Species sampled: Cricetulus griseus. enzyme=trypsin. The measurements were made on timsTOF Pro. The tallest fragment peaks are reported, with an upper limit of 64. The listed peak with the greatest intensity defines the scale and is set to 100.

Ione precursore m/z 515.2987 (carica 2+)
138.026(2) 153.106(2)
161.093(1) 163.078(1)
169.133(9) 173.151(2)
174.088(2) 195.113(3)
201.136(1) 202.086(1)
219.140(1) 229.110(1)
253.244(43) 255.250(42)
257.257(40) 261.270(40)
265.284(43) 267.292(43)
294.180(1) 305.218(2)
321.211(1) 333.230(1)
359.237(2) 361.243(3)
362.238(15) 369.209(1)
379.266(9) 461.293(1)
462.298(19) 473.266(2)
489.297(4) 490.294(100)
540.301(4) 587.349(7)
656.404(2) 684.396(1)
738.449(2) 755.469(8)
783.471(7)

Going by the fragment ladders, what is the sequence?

Precursor m/z 515.2987, charge 2+, neutral mass 1028.583 Da.

b ions in order from the N-terminus, measured from a proton (1.007):
b1 362.238: +361.231 = G with the terminal +304.21
b2 490.294: +128.056 = Q
b3 587.349: +97.055 = P
b4 684.396: +97.047 = P
b5 783.471: +99.075 = V
From: last b ion; to: whole peptide (MH+ - H2O); difference: 228.11 = a gap that could be D + L/I, or E + V, or M + P

From these steps alone: (tmtpro)-GQPPV<gap 228.11>.

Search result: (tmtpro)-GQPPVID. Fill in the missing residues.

228.11: ID, 228.111 by calculation
Its calculated mass is 1028.583 Da, and the precursor gives 1028.583.

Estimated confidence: probable
Fragment annotation: 540.301 y5; 362.238 b1; 490.294 b2; 587.349 b3; 684.396 b4; 783.471 b5; 473.266 b2-NH3; 462.298 a2; 656.404 a4; 755.469 a5; 294.180 PPV internal